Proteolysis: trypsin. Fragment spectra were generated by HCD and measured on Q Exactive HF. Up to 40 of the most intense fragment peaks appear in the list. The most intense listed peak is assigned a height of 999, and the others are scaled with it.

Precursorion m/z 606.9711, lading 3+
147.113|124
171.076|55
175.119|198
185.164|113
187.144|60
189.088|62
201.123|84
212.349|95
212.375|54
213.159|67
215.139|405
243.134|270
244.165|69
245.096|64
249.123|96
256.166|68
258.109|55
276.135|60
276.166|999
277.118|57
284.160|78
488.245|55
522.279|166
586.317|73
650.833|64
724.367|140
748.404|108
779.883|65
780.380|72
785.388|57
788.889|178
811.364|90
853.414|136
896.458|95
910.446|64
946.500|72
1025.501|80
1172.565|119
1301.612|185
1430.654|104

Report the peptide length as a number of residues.
The peptide is 15 residues long.

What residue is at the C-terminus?
That is arginine (R).

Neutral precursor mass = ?
From (m/z − 1.00728) × 3 we get 1817.891 Da.

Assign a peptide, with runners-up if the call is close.
IEEFEQLQASRPDTR (99%)

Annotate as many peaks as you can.
- 175.12: y1
- 215.14: a2
- 243.13: b2
- 249.12: int(EF-CO)
- 258.11: int(EQ)
- 276.17: y2
- 277.12: int(EF)
- 488.25: y4
- 522.28: y9(2+)
- 586.32: y10(2+)
- 650.83: y11(2+)
- 724.37: y12(2+)
- 779.88: y13-H2O(2+)
- 780.38: y13-NH3(2+)
- 785.39: y7-NH3
- 788.89: y13(2+)
- 853.41: y14(2+)

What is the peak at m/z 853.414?
The ion y14(2+) gives the peak at m/z 853.414; it corresponds to the last 14 residues (EEFEQLQASRPDTR), charge 2+.

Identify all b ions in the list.
b2.